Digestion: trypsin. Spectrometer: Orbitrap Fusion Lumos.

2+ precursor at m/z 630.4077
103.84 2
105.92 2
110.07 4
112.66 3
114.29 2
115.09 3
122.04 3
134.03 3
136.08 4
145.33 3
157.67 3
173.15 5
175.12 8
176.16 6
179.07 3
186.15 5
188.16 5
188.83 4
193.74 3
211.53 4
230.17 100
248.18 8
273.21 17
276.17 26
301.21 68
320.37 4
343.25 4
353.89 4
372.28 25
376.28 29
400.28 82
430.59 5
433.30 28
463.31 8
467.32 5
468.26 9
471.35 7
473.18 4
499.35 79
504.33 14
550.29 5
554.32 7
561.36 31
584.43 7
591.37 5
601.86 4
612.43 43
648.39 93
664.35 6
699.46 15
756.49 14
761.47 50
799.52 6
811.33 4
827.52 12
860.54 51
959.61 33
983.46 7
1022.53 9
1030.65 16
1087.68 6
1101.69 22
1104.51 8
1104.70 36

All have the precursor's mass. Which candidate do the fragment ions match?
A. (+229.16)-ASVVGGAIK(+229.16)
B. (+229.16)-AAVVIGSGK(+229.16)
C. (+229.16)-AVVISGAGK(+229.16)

Chosen: C ((+229.16)-AVVISGAGK(+229.16)). The counts of b and y ions that match are 3 for A, 5 for B and 15 for C.

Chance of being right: 99%
Peak labels:
  230.17 whole tag
  273.21 a1
  301.21 b1
  372.28 a2
  376.28 y1
  400.28 b2
  433.30 y2
  471.35 a3
  499.35 b3
  504.33 y3
  561.36 y4
  584.43 a4
  612.43 b4
  648.39 y5
  699.46 b5
  756.49 b6
  761.47 y6
  799.52 a7
  827.52 b7
  860.54 y7
  959.61 y8